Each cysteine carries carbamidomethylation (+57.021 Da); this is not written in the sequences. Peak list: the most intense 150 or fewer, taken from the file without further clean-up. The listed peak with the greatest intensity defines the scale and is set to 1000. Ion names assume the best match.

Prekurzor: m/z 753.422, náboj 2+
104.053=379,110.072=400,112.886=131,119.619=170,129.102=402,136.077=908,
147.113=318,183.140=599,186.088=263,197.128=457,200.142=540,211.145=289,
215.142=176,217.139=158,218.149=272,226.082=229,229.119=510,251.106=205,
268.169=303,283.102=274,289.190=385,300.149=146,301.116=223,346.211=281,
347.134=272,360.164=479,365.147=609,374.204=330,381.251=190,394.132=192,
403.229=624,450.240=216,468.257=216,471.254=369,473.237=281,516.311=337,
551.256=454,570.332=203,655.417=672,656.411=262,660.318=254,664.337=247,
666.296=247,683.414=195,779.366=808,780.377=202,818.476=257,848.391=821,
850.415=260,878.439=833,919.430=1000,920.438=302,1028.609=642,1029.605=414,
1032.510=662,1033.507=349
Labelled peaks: 136.077 imm(Y), 655.417 y6, 1028.609 y9, 365.147 b3, 1029.605 y9 13C, 129.102 y1-H2O, 147.113 y1, 346.211 y3, 347.134 b3-H2O, 818.476 y7, 251.106 b2, 570.332 internal-PIYPV, 683.414 internal-PIYPVI, 381.251 internal-PVIA
Putative IDs:
1) YSNIPIYPVIAQK (99%)
PTMs: none | Theoretical neutral mass: 1504.8290 Da | Source protein: Type I restriction-modification system, S subunit (hsdS, A0A0H2ZM63) | Residues: 367-379 | Protein's organism: Streptococcus pneumoniae | Observed mass: 1504.829 Da

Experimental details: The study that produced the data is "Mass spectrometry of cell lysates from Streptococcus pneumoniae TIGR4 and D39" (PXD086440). Species listed for the study: Streptococcus pneumoniae TIGR4 and Streptococcus pneumoniae D39. The enzyme used for digestion was trypsin. Instrument: Q Exactive HF.